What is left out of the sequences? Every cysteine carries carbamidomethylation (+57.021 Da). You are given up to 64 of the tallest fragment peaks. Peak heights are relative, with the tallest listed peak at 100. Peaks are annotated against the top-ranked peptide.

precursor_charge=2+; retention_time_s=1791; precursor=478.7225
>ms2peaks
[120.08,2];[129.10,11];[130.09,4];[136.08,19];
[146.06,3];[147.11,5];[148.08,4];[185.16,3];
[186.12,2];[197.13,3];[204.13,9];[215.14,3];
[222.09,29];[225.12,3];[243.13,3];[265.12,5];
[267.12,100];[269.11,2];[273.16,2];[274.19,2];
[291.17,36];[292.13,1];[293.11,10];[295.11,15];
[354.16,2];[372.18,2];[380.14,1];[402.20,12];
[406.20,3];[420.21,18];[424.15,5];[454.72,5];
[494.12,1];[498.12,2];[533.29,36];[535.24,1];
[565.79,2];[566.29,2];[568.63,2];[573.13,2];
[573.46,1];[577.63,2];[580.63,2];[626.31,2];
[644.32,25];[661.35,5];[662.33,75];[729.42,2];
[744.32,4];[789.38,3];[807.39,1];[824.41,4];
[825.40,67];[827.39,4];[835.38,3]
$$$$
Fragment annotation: y_1 +K 147.11, y_2 +G 204.13, y_3 +S 291.17, y_4 +E 420.21, y_5 +L 533.29, y_6 +Q[+0.9840] 662.33, y_7 +Y 825.40, b_2 +MY 295.11, b_3 +Q[+0.9840] 424.15, y_1-H2O 129.10, y_1-NH3 130.09, y_2-H2O 186.12, y_3-H2O 273.16, y_4-H2O 402.20, y_6-H2O 644.32, y_7-H2O 807.39, a_2 267.12, internal-Q[+0.9840]L-CO 215.14, internal-Q[+0.9840]L 243.13, internal-YQ[+0.9840]-CO 265.12, internal-YQ[+0.9840] 293.11, internal-Q[+0.9840]LE-H2O 354.16, internal-Q[+0.9840]LE 372.18, internal-YQ[+0.9840]L 406.20, internal-YQ[+0.9840]LE 535.24, imm(Y) 136.08
Peptide: MYQ[+0.9840]LESGK (very strong, 99%)
Theoretical neutral mass: 955.4321 Da
Precursor error: -1.7 ppm
Share of listed intensity explained: 82%
Source protein: TBC1 domain family member 7 (TBC1D7, Q9P0N9)
Protein's organism: Homo sapiens
Observed mass: 955.430 Da
Stretches of unproven order: none

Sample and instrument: The biological source of the sample is Homo sapiens. enzyme=trypsin. Fragmentation by HCD.